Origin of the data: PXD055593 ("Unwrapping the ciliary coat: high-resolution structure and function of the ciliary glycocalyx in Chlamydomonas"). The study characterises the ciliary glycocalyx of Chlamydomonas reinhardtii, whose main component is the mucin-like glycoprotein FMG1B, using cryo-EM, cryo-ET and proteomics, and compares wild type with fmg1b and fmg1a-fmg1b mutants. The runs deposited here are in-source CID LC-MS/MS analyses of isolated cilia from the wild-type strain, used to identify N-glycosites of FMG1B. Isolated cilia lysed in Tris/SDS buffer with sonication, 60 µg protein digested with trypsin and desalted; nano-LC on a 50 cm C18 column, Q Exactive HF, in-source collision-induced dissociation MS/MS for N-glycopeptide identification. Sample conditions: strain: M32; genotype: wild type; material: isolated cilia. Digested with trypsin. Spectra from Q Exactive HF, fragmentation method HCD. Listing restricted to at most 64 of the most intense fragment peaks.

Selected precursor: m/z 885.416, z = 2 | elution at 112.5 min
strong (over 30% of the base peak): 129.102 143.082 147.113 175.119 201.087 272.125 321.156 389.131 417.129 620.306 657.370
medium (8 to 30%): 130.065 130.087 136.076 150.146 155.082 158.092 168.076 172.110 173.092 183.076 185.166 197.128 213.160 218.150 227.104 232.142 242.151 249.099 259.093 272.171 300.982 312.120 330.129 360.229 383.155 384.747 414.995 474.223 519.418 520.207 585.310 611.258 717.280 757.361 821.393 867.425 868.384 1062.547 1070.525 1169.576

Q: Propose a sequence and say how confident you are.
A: AAEEAEVNAQHAAEMAK (confident, 99%)

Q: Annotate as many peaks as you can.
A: y1-H2O 129.102, y1-NH3 130.087, b2 143.082, y1 147.113, y2 218.150, b3 272.125, internal AEE-H2O 312.120, internal AEE 330.129, b4-H2O 383.155, y6 620.306, y7 757.361, y8-H2O 867.425, y11 1169.576